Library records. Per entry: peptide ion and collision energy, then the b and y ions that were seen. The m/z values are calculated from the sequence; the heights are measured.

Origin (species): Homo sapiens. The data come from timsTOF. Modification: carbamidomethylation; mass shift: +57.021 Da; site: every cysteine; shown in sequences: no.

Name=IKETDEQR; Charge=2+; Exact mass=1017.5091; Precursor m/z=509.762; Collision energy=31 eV
peak_mz,RA,ion
371.229,90,b3
432.220,100,y3
547.247,98,y4
648.295,92,y5
777.337,63,y6
905.432,42,y7

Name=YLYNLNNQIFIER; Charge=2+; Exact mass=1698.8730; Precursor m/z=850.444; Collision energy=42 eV
peak_mz,RA,ion
277.155,37,b2
304.162,26,y2
417.246,56,y3
440.218,33,b3
554.261,23,b4
564.314,51,y4
667.345,39,b5
677.398,23,y5
781.388,23,b6
805.457,45,y6
895.431,19,b7
919.500,47,y7
1033.542,100,y8
1146.627,32,y9
1260.670,11,y10

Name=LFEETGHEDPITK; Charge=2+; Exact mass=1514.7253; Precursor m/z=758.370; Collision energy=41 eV
peak_mz,RA,ion
261.160,31,b2
361.245,74,y3
390.202,41,b3
458.297,100,y4
519.245,30,b4
573.324,40,y5
620.293,37,b5
702.367,69,y6
814.373,19,b7
839.426,31,y7
896.447,32,y8
943.416,21,b8
997.495,16,y9
1058.443,43,b9
1126.537,19,y10
1155.495,23,b10
1255.580,19,y11
1268.579,34,b11
1369.627,19,b12
1402.649,19,y12

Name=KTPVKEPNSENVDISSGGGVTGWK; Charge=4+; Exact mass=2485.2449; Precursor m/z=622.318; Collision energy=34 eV
peak_mz,RA,ion
230.150,72,b2
352.690,68,y7^2
390.214,30,y3
426.271,25,b4
491.261,72,y4
491.272,44,b9^2
555.793,72,b10^2
612.815,63,b11^2
647.351,23,y6
662.349,100,b12^2
683.409,41,b6
704.373,33,y7
719.862,63,b13^2
761.394,28,y8
848.426,66,y9
894.504,52,b8
935.458,72,y10
981.536,33,b9
1048.542,49,y11
1110.579,52,b10

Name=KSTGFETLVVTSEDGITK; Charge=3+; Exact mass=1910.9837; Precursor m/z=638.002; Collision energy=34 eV
peak_mz,RA,ion
361.245,57,y3
418.266,49,y4
521.272,44,b5
533.293,46,y5
582.319,28,b11^2
650.314,25,b6
662.336,28,y6
749.368,100,y7
751.362,61,b7
850.415,72,y8
864.446,67,b8
883.446,30,b17^2
949.484,45,y9
963.515,48,b9
1048.552,33,y10
1062.583,36,b10

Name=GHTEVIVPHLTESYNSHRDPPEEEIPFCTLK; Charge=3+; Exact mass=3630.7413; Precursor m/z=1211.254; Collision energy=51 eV
peak_mz,RA,ion
296.135,23,b3
425.178,64,b4
524.246,100,b5
637.330,66,b6
736.399,53,b7
765.396,62,y6
970.510,94,b9
1087.025,48,b19^2
1434.183,12,b25^2
1448.682,56,y24^2
1459.714,63,y12
1498.216,42,y25^2

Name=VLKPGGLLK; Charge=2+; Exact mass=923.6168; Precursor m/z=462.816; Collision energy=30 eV
peak_mz,RA,ion
260.197,56,y2
373.281,29,y3
430.302,29,y4
487.324,27,y5
552.350,13,b6
584.377,100,y6
712.472,44,y7
825.556,17,y8

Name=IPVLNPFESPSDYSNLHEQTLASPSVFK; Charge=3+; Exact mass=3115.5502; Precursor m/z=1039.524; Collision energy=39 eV
peak_mz,RA,ion
537.340,94,b5
664.366,28,y6
848.488,48,y8
910.503,72,b8
997.535,59,b9
1135.042,67,b20^2
1181.620,52,b11
1227.103,80,b22^2
1290.616,100,y23^2